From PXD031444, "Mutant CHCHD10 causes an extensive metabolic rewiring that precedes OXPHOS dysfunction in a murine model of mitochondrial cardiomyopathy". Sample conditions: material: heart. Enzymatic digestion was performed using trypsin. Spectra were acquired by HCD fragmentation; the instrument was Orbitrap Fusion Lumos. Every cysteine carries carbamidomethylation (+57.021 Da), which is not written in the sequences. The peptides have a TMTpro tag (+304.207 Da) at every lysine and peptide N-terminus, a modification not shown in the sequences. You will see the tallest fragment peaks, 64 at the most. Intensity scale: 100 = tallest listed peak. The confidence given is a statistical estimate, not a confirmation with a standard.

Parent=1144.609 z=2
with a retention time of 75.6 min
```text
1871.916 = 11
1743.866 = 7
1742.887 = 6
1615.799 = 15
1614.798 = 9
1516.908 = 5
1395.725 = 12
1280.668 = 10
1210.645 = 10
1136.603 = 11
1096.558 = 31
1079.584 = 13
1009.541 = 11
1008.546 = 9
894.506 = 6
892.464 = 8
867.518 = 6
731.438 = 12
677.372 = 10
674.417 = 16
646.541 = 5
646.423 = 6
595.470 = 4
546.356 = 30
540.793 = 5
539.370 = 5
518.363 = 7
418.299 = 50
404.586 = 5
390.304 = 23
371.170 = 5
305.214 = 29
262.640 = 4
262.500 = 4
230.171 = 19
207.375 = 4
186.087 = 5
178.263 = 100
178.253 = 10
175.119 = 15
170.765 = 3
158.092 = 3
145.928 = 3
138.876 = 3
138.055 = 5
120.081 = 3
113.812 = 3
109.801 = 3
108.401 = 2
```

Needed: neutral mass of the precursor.
The value is 2287.203 Da, the product of (m/z − 1.00728) and 2.

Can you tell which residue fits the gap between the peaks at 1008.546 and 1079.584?
A gap of 71.038 fits alanine (A), residue mass 71.037.

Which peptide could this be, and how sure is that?
- LQQGYNAIGFSQGGQFLR	99%

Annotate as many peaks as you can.
175.119 [y1], 677.372 [y6], 892.464 [y8], 1096.558 [y10], 1280.668 [y12], 1614.798 [y15], 1742.887 [y16], 418.299 [b1], 546.356 [b2], 674.417 [b3], 731.438 [b4], 894.506 [b5], 1008.546 [b6], 1079.584 [b7], 158.092 [y1-NH3], 390.304 [a1], 518.363 [a2], 646.423 [a3], 186.087 [internal QG], 371.170 [internal QGGQ], 120.081 [immonium F], 305.214 [cleaved tag], 1009.541 [b6 isotope], 1615.799 [y15 isotope]

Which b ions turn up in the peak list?
b1, b2, b3, b4, b5, b6 and b7.

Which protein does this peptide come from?
Palmitoyl-protein thioesterase 1 (Ppt1, O88531), residues 105 to 122.

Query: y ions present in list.
y1, y6, y8, y10, y12, y15 and y16.

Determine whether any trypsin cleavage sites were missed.
No site was missed.